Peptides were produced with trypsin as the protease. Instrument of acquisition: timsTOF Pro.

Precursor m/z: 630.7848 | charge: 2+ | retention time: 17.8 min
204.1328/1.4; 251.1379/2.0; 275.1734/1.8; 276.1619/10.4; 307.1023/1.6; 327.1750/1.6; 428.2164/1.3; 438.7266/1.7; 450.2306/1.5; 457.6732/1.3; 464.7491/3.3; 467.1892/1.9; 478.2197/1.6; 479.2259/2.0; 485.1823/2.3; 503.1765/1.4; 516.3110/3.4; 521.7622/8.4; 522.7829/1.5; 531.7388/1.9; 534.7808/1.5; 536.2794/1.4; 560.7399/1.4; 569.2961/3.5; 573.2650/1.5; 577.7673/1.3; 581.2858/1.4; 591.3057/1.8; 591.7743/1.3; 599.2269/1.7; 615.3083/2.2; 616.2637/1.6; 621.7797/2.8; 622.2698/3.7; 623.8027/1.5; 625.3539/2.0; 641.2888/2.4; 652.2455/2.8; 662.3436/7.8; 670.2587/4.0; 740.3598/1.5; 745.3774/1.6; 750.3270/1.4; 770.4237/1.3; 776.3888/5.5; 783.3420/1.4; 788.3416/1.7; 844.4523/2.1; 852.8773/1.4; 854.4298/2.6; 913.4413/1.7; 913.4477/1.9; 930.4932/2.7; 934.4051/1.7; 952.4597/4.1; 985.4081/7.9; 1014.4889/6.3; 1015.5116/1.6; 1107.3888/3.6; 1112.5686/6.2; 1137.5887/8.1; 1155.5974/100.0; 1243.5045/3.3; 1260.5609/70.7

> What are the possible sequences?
{"DMTHNAISN[Deamidated]TR": "firm"}

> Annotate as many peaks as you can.
y2 276.16
y4 478.22
y5 591.31
y6 662.34
y7 776.39
y8 913.45
y9 1014.49
y10^2 573.27
b4 485.18
b5 599.23
b6 670.26
b7 783.34
b9 985.41
b6-H2O 652.25
precursor-H2O^2 621.78
precursor-NH3^2 622.27
precursor 1260.56

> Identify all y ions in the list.
y2, y4, y5, y6, y7, y8, y9 and y10.